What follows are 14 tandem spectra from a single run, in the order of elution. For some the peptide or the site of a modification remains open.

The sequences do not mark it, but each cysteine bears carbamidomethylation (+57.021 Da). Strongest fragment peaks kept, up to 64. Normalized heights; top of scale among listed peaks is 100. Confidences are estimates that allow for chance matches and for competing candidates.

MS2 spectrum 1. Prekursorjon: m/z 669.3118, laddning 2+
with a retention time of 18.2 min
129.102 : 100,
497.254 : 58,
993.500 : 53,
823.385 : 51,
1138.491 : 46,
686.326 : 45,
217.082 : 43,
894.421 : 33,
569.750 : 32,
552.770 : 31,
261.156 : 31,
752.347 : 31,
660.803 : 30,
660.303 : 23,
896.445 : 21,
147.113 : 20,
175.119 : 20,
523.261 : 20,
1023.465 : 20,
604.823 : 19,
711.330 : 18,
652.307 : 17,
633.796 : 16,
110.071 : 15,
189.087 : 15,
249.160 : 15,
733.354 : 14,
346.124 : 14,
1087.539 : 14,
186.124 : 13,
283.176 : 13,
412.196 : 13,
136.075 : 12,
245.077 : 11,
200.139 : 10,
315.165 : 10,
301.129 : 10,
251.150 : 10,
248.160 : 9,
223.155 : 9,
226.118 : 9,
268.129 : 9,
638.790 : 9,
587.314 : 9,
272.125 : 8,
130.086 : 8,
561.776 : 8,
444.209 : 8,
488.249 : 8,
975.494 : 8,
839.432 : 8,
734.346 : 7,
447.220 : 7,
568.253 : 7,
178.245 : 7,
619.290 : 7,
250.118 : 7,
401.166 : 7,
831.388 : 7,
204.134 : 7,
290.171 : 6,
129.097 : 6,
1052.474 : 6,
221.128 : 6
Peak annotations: {"y1+": 175.119, "y4+": 523.261, "y5+": 686.326, "y6+": 823.385, "y6++": 412.196, "y7+": 894.421, "y8+": 1023.465, "y9+": 1138.491, "y9++": 569.750, "y10++": 633.796, "b2+": 200.139, "b3+": 315.165, "b4+": 444.209, "b6+": 652.307, "p-H2O++": 660.303, "p-NH3++": 660.803, "imm. H": 110.071, "imm. Y": 136.075}
Possible sequences:
1. AKDEAHYNYAR (prob. 99%)
Calculated monoisotopic mass: 1336.6160 Da
Cleavages seen: 8 of 10
Looks chimeric with: HIQKEDVPSER, 2+, precursor 669.34. Ions: b2+ 251.150, y4+ 488.249, y5+ 587.314, y7+ 831.388, y9+ 1087.539

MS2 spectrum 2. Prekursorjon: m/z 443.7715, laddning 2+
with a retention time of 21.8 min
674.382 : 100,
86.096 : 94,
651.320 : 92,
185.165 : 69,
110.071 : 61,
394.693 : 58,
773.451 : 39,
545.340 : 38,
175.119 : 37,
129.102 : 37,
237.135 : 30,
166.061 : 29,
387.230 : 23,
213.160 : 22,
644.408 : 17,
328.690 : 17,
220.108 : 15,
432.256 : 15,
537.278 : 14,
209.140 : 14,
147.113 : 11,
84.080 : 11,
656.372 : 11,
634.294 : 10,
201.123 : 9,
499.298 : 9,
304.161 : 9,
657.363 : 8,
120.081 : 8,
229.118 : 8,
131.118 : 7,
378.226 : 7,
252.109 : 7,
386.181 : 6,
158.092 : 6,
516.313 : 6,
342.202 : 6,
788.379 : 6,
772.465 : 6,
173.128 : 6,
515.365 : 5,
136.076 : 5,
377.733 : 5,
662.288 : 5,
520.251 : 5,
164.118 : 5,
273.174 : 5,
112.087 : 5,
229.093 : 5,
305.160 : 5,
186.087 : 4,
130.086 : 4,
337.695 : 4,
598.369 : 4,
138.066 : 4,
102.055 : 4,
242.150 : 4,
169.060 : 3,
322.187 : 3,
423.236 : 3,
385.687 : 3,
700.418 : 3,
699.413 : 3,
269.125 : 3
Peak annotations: {"y1+": 175.119, "y2+": 304.161, "y3+": 432.256, "y4+": 545.340, "y4++": 273.174, "y5+": 674.382, "y5++": 337.695, "y6+": 773.451, "y6++": 387.230, "b2+": 213.160, "b3+": 342.202, "y1-NH3+": 158.092, "y5-H2O+": 656.372, "y5-H2O++": 328.690, "y6-H2O++": 378.226, "a2+": 185.165, "internal VE-CO": 201.123, "internal VE": 229.118, "imm. K-NH3": 84.080, "imm. L/I": 86.096, "imm. E": 102.055, "imm. R-NH3": 112.087}
Possible sequences:
1. IVELKER (prob. 99%)
Calculated monoisotopic mass: 885.5284 Da
Cleavages seen: 6 of 6

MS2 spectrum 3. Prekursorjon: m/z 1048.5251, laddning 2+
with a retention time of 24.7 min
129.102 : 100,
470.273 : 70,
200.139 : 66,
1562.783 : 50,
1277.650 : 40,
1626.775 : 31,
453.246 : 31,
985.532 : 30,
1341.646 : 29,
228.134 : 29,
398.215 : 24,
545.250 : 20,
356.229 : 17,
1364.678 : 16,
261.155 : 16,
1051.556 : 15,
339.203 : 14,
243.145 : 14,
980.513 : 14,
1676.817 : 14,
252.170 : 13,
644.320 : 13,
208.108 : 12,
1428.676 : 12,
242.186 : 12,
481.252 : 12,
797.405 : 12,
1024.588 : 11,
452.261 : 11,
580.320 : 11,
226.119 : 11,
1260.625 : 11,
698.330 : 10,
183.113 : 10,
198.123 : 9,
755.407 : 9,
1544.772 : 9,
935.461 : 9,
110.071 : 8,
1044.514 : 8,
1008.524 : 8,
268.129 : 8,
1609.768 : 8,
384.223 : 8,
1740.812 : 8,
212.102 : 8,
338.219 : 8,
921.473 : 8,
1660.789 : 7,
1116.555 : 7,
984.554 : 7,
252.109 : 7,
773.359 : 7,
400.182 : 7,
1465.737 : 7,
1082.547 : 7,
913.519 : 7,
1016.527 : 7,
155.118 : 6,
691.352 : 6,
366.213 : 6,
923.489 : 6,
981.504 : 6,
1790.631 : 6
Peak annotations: {"y2+": 261.155, "y3+": 398.215, "y4+": 545.250, "y5+": 644.320, "y6+": 773.359, "y9+": 1044.514, "y12+": 1341.646, "y13+": 1428.676, "y15+": 1626.775, "y16+": 1740.812, "b2+": 228.134, "b3+": 356.229, "b4+": 470.273, "b7+": 755.407, "b9+": 981.504, "y1-H2O+": 129.102, "y2-H2O+": 243.145, "y4-CH4SO+": 481.252, "y5-CH4SO+": 580.320, "y8-CH4SO+": 923.489, "y9-CH4SO+": 980.513, "y10-CH4SO+": 1051.556, "y12-CH4SO+": 1277.650, "y13-CH4SO+": 1364.678, "y15-CH4SO+": 1562.783, "y15-NH3+": 1609.768, "y16-CH4SO+": 1676.817, "b3-H2O+": 338.219, "b3-NH3+": 339.203, "b4-H2O+": 452.261, "b4-NH3+": 453.246, "a2+": 200.139, "p-CH4SO++": 1016.527, "internal NP": 212.102, "internal LK": 242.186, "internal HN": 252.109, "internal NPTS": 400.182, "imm. H": 110.071}
Possible sequences:
1. NLKNPTSPEAGTLEVM[+15.9949]HNK (prob. 99%)
Calculated monoisotopic mass: 2095.0368 Da
Cleavages seen: 12 of 18

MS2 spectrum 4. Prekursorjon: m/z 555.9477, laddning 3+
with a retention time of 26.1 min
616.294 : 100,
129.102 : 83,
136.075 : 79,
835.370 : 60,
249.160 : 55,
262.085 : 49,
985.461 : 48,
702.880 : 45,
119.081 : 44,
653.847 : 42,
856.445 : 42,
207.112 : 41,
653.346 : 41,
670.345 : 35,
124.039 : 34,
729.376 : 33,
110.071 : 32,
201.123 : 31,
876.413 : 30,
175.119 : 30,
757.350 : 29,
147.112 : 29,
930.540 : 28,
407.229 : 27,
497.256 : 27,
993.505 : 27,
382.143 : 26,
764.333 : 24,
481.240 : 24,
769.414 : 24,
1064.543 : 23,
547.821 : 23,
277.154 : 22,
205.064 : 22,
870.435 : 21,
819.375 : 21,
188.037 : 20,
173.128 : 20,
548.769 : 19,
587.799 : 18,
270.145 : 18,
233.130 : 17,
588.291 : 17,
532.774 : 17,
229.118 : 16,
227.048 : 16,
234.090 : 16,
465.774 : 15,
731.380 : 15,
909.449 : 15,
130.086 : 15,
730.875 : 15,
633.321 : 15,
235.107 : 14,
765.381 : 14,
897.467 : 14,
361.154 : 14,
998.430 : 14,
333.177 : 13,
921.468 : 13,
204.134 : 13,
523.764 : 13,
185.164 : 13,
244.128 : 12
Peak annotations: {"y1+": 175.119, "y6+": 670.345, "y7+": 769.414, "y8+": 856.445, "y9+": 993.505, "y9++": 497.256, "y10+": 1064.543, "y10++": 532.774, "y12++": 653.346, "y13++": 702.880, "b2+": 262.085, "b3+": 361.154, "y4-NH3++": 233.130, "y10-H2O++": 523.764, "y11-H2O++": 587.799, "y11-NH3++": 588.291, "a2+": 234.090, "internal SVG": 244.128, "imm. H": 110.071, "y12++ M+1": 653.847}
Possible sequences:
1. TCVLQAHSVGMHVAR (prob. 99%)
Calculated monoisotopic mass: 1664.8239 Da
Cleavages seen: 8 of 14
Looks chimeric with: AYM[+15.9949]IPADGEK, 2+, precursor 555.76. Ions: y1+ 147.112, b2+ 235.107, y3+ 333.177, b3+ 382.143, y6+ 616.294, y7+ 729.376, b8+ 835.370, y8+ 876.413

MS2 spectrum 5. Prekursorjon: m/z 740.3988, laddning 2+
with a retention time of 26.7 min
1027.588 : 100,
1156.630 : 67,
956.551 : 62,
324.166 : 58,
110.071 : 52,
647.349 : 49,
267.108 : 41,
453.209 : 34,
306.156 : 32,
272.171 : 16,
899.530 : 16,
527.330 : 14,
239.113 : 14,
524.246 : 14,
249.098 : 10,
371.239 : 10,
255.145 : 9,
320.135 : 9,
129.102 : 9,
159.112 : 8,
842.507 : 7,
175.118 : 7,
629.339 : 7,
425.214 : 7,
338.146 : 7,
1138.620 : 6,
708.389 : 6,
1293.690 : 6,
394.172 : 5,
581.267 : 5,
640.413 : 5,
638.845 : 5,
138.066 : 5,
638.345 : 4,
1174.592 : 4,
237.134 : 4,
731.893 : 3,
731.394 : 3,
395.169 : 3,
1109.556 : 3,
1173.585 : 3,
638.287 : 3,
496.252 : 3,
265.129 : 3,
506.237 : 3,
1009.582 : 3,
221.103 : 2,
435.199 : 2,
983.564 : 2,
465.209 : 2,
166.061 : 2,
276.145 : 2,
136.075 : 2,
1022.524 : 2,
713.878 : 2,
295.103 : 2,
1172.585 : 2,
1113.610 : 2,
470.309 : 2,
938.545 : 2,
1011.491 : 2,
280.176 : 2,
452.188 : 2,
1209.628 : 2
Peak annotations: {"y1+": 175.118, "y2+": 272.171, "y3+": 371.239, "y4+": 470.309, "y5+": 527.330, "y6+": 640.413, "y8+": 842.507, "y9+": 899.530, "y10+": 956.551, "y11+": 1027.588, "y12+": 1156.630, "y13+": 1293.690, "y13++": 647.349, "b3+": 324.166, "b4+": 453.209, "b5+": 524.246, "b6+": 581.267, "b7+": 638.287, "b12+": 1109.556, "y2-NH3+": 255.145, "y10-H2O+": 938.545, "y11-H2O+": 1009.582, "y12-H2O+": 1138.620, "y13-H2O++": 638.345, "b3-H2O+": 306.156, "b4-H2O+": 435.199, "b5-H2O+": 506.237, "a2+": 159.112, "a4+": 425.214, "a5+": 496.252, "p-H2O++": 731.394, "internal VH": 237.134, "internal HE-CO": 239.113, "internal HE-H2O": 249.098, "internal HE": 267.108, "internal HEA-H2O": 320.135, "internal HEA": 338.146, "internal HEAG": 395.169, "imm. H": 110.071, "y13-H2O++ M+1": 638.845, "p-H2O++ M+1": 731.893}
Possible sequences:
1. SVHEAGGTTIGVVPR (prob. 99%)
Calculated monoisotopic mass: 1478.7841 Da
Cleavages seen: 12 of 14

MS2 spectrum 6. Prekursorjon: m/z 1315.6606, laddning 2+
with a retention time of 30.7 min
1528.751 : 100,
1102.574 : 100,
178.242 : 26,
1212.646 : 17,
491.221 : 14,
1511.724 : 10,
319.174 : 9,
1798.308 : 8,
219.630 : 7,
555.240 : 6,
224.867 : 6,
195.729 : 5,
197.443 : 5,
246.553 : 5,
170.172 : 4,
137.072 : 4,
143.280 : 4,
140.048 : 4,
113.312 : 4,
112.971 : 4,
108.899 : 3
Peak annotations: {"y9+": 1102.574, "b13+": 1528.751, "b13-NH3+": 1511.724}
Possible sequences:
1. [+42.0106]-M[+15.9949]IMANRPMLPVESRMQGDLQVR (prob. 20%)
2. [+42.0106]-MIMANRPM[+15.9949]LPVESRMQGDLQVR (prob. 15%)
3. [+42.0106]-MIM[+15.9949]ANRPMLPVESRMQGDLQVR (prob. 15%)
4. [+42.0106]-MIMANRPMLPVESRM[+15.9949]QGDLQVR (prob. 10%)
Positional isomers that this scan does not fully resolve.

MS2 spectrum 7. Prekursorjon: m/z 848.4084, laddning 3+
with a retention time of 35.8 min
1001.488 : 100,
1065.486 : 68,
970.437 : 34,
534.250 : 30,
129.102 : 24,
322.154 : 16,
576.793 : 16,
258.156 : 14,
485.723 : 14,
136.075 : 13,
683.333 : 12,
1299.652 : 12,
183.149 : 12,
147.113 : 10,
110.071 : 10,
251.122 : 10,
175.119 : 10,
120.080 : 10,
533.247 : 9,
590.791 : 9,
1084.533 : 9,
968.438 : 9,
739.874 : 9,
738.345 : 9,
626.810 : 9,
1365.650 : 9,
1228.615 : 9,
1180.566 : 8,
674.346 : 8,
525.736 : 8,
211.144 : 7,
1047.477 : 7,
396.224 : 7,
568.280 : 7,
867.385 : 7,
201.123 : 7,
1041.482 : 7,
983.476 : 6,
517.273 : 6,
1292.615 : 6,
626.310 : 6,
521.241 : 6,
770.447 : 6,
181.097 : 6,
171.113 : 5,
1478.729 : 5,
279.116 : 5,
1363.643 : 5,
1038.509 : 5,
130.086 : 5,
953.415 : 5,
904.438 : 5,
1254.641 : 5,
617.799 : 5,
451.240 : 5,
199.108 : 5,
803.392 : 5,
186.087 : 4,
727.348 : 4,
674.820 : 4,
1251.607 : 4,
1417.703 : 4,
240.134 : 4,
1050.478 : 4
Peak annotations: {"y1+": 175.119, "y2+": 322.154, "y6+": 738.345, "y7+": 867.385, "y8+": 968.438, "y9+": 1065.486, "y9++": 533.247, "y11+": 1292.615, "y12+": 1363.643, "b4+": 451.240, "b6+": 727.348, "b8+": 970.437, "b8++": 485.723, "b9++": 534.250, "b10+": 1180.566, "b10++": 590.791, "b11+": 1251.607, "b11++": 626.310, "b12+": 1365.650, "b12++": 683.333, "b13+": 1478.729, "b13++": 739.874, "y2-CH4SO+": 258.156, "y6-CH4SO+": 674.346, "y7-CH4SO+": 803.392, "y8-CH4SO+": 904.438, "y9-CH4SO+": 1001.488, "y9-H2O+": 1047.477, "y11-CH4SO+": 1228.615, "y12-CH4SO+": 1299.652, "b8-NH3+": 953.415, "b9-NH3++": 525.736, "b11-NH3++": 617.799, "b12-NH3++": 674.820, "internal PT-CO": 171.113, "internal PT-H2O": 181.097, "internal PI-CO": 183.149, "internal AN": 186.087, "internal PT": 199.108, "internal SI": 201.123, "internal PI": 211.144, "internal NPIA": 396.224, "imm. H": 110.071, "imm. F": 120.080, "b11++ M+1": 626.810}
Possible sequences:
1. AKNHFEENPIANIPTESITDM[+15.9949]R (prob. 99%)
Calculated monoisotopic mass: 2542.2122 Da
Cleavages seen: 13 of 21

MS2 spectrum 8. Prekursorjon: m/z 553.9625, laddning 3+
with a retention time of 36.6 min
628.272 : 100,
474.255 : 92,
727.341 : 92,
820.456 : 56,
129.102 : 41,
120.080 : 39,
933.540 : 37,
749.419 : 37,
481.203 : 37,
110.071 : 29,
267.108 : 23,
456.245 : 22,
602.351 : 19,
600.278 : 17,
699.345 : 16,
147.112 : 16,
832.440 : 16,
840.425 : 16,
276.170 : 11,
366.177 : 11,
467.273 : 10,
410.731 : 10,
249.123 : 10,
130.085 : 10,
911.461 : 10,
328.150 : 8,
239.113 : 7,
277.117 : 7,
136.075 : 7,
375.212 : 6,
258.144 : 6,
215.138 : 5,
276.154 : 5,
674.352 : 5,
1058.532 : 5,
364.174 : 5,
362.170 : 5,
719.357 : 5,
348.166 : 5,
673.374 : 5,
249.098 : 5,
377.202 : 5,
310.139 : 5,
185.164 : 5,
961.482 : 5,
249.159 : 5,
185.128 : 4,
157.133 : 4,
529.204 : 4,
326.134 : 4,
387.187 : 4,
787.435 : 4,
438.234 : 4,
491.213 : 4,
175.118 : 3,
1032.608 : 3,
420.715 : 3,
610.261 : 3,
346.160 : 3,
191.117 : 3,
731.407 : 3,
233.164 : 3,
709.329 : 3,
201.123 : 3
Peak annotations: {"y1+": 147.112, "y2+": 276.154, "y3+": 377.202, "y4+": 474.255, "y5+": 602.351, "y6+": 749.419, "y6++": 375.212, "y7+": 820.456, "y7++": 410.731, "y8+": 933.540, "y8++": 467.273, "y9+": 1032.608, "b2+": 267.108, "b3+": 366.177, "b4+": 481.203, "b5+": 628.272, "b6+": 727.341, "b6++": 364.174, "b7+": 840.425, "b7++": 420.715, "b8+": 911.461, "b9+": 1058.532, "y1-H2O+": 129.102, "y1-NH3+": 130.085, "y2-H2O+": 258.144, "y4-H2O+": 456.245, "y6-H2O+": 731.407, "b2-H2O+": 249.098, "b3-H2O+": 348.166, "b5-H2O+": 610.261, "b6-H2O+": 709.329, "a2+": 239.113, "a5+": 600.278, "a6+": 699.345, "internal LA-CO": 157.133, "internal LA": 185.128, "internal FK": 276.170, "internal PTE-H2O": 310.139, "internal PTE": 328.150, "internal VDF": 362.170, "internal EVDF": 491.213, "imm. H": 110.071, "imm. F": 120.080}
Possible sequences:
1. HEVDFVLAFKPTEK (prob. 99%)
Calculated monoisotopic mass: 1658.8668 Da
Cleavages seen: 12 of 13

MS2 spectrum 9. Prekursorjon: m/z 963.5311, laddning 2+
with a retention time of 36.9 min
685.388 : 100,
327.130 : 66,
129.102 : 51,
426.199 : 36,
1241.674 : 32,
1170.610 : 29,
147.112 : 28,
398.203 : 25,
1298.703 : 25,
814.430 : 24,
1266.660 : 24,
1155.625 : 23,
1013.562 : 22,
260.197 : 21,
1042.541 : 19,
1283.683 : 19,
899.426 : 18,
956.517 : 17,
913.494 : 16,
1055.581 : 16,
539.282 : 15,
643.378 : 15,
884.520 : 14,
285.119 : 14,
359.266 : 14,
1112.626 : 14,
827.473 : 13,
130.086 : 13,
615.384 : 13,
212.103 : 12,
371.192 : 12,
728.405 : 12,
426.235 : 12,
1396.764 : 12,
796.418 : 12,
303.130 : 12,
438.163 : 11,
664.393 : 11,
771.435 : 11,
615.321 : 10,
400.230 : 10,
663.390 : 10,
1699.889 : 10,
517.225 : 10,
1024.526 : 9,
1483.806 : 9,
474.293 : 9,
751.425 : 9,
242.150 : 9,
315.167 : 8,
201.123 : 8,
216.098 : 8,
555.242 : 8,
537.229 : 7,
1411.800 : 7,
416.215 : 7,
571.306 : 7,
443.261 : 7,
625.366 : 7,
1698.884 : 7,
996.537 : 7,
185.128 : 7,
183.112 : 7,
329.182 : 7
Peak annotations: {"y1+": 147.112, "y2+": 260.197, "y3+": 359.266, "y4+": 474.293, "y6+": 685.388, "y7+": 814.430, "y8+": 913.494, "y9+": 1042.541, "y10+": 1155.625, "y11+": 1283.683, "y12+": 1396.764, "y13+": 1483.806, "y15+": 1698.884, "b4+": 443.261, "b6+": 643.378, "b7+": 771.435, "b8+": 884.520, "b9+": 1013.562, "b10+": 1112.626, "b11+": 1241.674, "y1-H2O+": 129.102, "y1-NH3+": 130.086, "y5-NH3+": 571.306, "y7-H2O+": 796.418, "y9-H2O+": 1024.526, "y11-NH3+": 1266.660, "b4-NH3+": 426.235, "b6-H2O+": 625.366, "b9-NH3+": 996.537, "a6+": 615.384, "internal VT-H2O": 183.112, "internal VT": 201.123, "internal PN": 212.103, "internal TN": 216.098, "internal IQ": 242.150, "internal TNS-H2O": 285.119, "internal TNS": 303.130, "internal PND": 327.130, "internal SIQ": 329.182, "internal QLE": 371.192, "internal TNSI": 416.215, "internal PNDV": 426.199, "internal PNDVI": 539.282, "y15+ M+1": 1699.889}
Possible sequences:
1. KVTNSIQLEVEPNDVIK (prob. 99%)
Calculated monoisotopic mass: 1925.0470 Da
Cleavages seen: 13 of 16
Looks chimeric with: LNSSDIKDVEVITNPGAR, 2+, precursor 964.51. Ions: b3+ 315.167, y4+ 400.230, b5+ 517.225, y6+ 615.321, y7+ 728.405, y8+ 827.473, y9+ 956.517, y10+ 1055.581, y11+ 1170.610, y12+ 1298.703

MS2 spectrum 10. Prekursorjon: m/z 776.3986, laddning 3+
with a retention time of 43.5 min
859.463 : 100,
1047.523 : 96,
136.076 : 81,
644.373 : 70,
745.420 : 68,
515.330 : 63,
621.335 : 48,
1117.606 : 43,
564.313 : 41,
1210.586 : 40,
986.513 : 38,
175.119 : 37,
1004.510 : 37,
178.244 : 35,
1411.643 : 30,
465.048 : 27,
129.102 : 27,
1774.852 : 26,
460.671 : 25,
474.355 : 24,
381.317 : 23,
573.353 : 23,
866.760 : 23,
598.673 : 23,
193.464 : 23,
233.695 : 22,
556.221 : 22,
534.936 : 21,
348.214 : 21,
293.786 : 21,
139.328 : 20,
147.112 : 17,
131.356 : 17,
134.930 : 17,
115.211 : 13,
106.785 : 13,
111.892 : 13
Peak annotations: {"y1+": 175.119, "y5+": 515.330, "y6+": 644.373, "y7+": 745.420, "y8+": 859.463, "y10+": 1047.523, "y11+": 1210.586, "b5+": 564.313, "b6+": 621.335, "b10+": 1004.510, "b11+": 1117.606, "b10-H2O+": 986.513, "imm. Y": 136.076}
Possible sequences:
1. VDVLHGPQGTLYGMNTEGGLIR (prob. 90%)
Calculated monoisotopic mass: 2326.1740 Da
Cleavages seen: 10 of 21

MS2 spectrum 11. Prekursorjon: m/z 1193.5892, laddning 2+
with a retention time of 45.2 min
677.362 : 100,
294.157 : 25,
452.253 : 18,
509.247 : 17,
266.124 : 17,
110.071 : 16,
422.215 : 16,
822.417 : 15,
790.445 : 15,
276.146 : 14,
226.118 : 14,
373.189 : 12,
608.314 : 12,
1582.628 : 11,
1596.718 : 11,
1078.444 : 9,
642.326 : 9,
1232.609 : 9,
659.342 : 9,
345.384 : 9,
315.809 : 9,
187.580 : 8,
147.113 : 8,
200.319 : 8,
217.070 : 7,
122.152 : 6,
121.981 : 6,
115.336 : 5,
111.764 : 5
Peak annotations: {"y1+": 147.113, "y4+": 452.253, "y6+": 677.362, "y7+": 790.445, "b3+": 294.157, "b4+": 422.215, "b5+": 509.247, "b6+": 608.314, "b8+": 822.417, "y11-NH3+": 1232.609, "b3-H2O+": 276.146, "internal PQ": 226.118, "internal HQ": 266.124, "internal PQF": 373.189, "imm. H": 110.071}
Possible sequences:
1. GVHQSVVDLSDGCLEIPQFGTK (prob. 90%)
Calculated monoisotopic mass: 2385.1635 Da
Cleavages seen: 9 of 21

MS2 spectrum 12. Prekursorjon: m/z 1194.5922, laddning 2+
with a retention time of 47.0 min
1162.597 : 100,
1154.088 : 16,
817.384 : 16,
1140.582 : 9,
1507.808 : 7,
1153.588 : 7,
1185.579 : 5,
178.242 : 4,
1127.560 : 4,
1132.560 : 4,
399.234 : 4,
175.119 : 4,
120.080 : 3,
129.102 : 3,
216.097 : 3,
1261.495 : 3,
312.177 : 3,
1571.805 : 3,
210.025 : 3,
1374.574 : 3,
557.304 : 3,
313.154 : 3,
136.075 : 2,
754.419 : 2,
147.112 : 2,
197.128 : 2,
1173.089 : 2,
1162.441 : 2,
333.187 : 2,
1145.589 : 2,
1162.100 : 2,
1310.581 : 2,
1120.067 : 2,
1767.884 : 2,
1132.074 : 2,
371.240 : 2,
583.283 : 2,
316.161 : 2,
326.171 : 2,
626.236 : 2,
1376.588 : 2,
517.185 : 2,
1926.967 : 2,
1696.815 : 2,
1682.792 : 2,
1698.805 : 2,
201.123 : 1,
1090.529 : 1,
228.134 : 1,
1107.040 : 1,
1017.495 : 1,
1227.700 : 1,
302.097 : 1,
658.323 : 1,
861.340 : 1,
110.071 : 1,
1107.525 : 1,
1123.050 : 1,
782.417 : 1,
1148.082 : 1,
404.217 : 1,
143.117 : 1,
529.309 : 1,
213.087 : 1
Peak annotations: {"y1+": 175.119, "y3+": 333.187, "y5+": 583.283, "y7+": 817.384, "b3+": 399.234, "b5+": 557.304, "b7+": 782.417, "b14+": 1571.805, "y3-NH3+": 316.161, "y16-CH4SO+": 1767.884, "b14-CH4SO+": 1507.808, "a3+": 371.240, "a5+": 529.309, "a7+": 754.419, "p-CH4SO++": 1162.597, "imm. F": 120.080, "imm. Y": 136.075}
Possible sequences:
1. RLEGTPQM[+15.9949]LITSLDFSSYTGR (prob. 90%)
Calculated monoisotopic mass: 2387.1791 Da
Cleavages seen: 7 of 20

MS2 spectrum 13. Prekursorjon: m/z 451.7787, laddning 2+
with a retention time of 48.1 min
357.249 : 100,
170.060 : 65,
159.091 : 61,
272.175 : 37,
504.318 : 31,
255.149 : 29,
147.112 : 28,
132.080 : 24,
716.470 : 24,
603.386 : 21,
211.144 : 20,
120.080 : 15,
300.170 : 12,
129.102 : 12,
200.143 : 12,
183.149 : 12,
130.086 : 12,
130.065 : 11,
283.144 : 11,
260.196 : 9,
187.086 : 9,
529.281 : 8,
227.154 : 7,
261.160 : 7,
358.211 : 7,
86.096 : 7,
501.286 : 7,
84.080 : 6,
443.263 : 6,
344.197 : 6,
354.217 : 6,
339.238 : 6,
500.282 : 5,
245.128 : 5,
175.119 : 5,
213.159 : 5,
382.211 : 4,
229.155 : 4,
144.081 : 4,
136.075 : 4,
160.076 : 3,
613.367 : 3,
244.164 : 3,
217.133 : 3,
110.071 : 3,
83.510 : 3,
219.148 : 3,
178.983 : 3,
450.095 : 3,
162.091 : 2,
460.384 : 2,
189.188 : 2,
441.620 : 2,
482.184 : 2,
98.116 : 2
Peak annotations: {"y1+": 147.112, "y2+": 260.196, "y3+": 357.249, "y4+": 504.318, "y5+": 603.386, "y6+": 716.470, "b2+": 300.170, "y1-H2O+": 129.102, "y1-NH3+": 130.086, "y3-H2O+": 339.238, "a2+": 272.175, "p-NH3++": 443.263, "internal PL-CO": 183.149, "internal PL": 211.144, "internal LV": 213.159, "internal FP-CO": 217.133, "internal FP": 245.128, "internal VFP": 344.197, "internal FPL": 358.211, "imm. K-NH3": 84.080, "imm. L/I": 86.096, "imm. F": 120.080, "imm. W": 159.091}
Possible sequences:
1. WLVFPLK (prob. 99%)
Calculated monoisotopic mass: 901.5426 Da
Cleavages seen: 6 of 6

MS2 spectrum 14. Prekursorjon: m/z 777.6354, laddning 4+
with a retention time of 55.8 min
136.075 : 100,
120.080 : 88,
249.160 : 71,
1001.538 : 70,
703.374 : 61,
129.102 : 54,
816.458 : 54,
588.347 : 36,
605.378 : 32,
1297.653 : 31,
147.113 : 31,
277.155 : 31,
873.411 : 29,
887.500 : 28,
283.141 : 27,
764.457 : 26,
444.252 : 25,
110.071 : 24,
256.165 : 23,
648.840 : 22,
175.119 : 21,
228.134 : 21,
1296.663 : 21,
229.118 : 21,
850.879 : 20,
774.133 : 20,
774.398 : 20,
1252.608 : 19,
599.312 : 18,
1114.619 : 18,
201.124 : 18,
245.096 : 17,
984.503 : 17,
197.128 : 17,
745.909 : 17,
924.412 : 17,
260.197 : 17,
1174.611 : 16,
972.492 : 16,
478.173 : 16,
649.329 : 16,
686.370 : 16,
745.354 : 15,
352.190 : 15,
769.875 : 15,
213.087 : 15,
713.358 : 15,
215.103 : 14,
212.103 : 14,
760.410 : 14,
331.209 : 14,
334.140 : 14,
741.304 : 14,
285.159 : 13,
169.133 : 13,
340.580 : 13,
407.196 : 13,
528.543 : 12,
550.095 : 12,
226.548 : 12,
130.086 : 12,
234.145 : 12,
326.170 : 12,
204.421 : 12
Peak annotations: {"y1+": 175.119, "y3+": 331.209, "y5+": 588.347, "y6+": 703.374, "y6++": 352.190, "y7+": 816.458, "y8+": 887.500, "y8++": 444.252, "y9+": 1001.538, "y10+": 1114.619, "y13++": 745.909, "y9-NH3+": 984.503, "y12-H2O++": 686.370, "b4-H2O+": 478.173, "b14-H2O++": 850.879, "internal LD-CO": 201.124, "internal DV": 215.103, "internal LN": 228.134, "internal LD": 229.118, "imm. H": 110.071, "imm. F": 120.080, "imm. Y": 136.075}
Possible sequences:
1. ENHDVYM[+15.9949]QLDKDLTQFLNALDEKVGR (prob. 90%)
Calculated monoisotopic mass: 3106.5030 Da
Cleavages seen: 9 of 25

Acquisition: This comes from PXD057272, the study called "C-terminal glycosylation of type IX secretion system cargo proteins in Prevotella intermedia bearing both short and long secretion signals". The analysed material came from Prevotella intermedia ATCC 25611 = DSM 20706. Anaerobic culture 24 h; membrane, vesicle and culture fluid fractions; partial TFMS deglycosylation; SDS-PAGE into 12 gel segments, in-gel trypsin digestion; nanoLC-MS/MS on Orbitrap Fusion Lumos with FAIMS (-25/-45 V), HCD and targeted CID. Digestion protease: trypsin. Spectra were acquired on Orbitrap Fusion Lumos.